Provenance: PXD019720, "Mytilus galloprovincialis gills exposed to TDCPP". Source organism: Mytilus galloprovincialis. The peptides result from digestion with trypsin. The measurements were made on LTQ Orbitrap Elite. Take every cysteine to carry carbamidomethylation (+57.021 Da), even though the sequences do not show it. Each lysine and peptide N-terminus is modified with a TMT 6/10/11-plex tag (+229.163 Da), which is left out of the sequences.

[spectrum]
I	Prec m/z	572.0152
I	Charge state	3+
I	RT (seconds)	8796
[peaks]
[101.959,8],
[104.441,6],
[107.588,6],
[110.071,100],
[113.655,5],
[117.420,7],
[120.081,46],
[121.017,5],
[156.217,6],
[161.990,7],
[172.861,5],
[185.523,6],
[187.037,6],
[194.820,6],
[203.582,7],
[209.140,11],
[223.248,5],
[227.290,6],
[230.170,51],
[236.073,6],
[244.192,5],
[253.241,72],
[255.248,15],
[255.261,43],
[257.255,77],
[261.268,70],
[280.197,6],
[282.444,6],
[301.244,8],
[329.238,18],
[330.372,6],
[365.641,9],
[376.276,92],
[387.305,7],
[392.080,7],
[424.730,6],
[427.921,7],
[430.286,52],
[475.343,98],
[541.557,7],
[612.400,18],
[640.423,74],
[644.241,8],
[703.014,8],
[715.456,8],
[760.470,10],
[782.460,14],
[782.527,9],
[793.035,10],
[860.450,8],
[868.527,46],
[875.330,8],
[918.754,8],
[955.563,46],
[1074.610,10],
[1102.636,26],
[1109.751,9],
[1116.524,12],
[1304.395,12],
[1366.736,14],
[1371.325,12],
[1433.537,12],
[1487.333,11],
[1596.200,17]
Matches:
1) VTPLLDSFHVK (0.99)
Mods: only the fixed ones
Precursor error: +0.4 ppm
Cleavages seen: 8 of 10
Protein: DUF1330 domain-containing protein (MGAL_10B028716, A0A8B6EC95)
Position in protein: 169-179
Organism: Mytilus galloprovincialis
Neutral mass: 1713.024 Da
Fragment ions: 376.28: y1+, 475.34: y2+, 612.40: y3+, 1074.61: y7+, 329.24: b1+, 430.29: b2+, 640.42: b4+, 868.53: b6+, 955.56: b7+, 1102.64: b8+, 301.24: a1+, 110.07: imm H, 120.08: imm F, 230.17: tag ion